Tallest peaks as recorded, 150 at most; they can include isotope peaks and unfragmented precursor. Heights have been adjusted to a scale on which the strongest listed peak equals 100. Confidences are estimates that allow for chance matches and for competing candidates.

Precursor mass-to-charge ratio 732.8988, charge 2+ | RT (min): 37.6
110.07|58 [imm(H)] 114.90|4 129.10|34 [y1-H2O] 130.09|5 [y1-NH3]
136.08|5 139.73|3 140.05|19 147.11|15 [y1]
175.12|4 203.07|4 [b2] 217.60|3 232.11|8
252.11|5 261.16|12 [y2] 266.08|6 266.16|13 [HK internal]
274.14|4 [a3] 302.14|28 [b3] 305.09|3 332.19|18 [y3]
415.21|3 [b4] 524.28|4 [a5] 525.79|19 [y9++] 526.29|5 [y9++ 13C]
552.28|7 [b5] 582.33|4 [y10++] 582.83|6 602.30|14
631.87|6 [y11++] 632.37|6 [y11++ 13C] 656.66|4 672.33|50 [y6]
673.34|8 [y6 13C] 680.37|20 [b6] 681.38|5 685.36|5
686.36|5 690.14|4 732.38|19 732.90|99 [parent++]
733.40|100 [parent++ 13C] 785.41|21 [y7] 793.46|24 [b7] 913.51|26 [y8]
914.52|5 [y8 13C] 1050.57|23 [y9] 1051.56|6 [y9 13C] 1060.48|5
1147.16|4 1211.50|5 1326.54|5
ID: SDVIHKIPNEANK - 99%
PTMs: none
Formula: C63H105N19O21
Monoisotopic mass: 1463.7732 Da
Precursor mass error: +6.7 ppm
Matched intensity: 82%
Bonds covered: 9 of 12
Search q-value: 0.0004
Protein match: Vitellogenin (NEMVEDRAFT_v1g205229, A7S177)
Residues: 28-40
Species: Nematostella vectensis
Precursor neutral mass: 1463.783 Da
Cleavage: one end was not made by the enzyme
Order taken from the database: S1-D2, P8-E10

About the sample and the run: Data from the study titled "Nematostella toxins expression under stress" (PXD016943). The biological source of the sample is Nematostella vectensis. Sample details: material: whole polyps (3 females pooled); strain: North Carolina population; treatment: control (20 °C, normal conditions). The protein sample was treated with trypsin for digestion. Data were collected with HCD fragmentation on Q Exactive.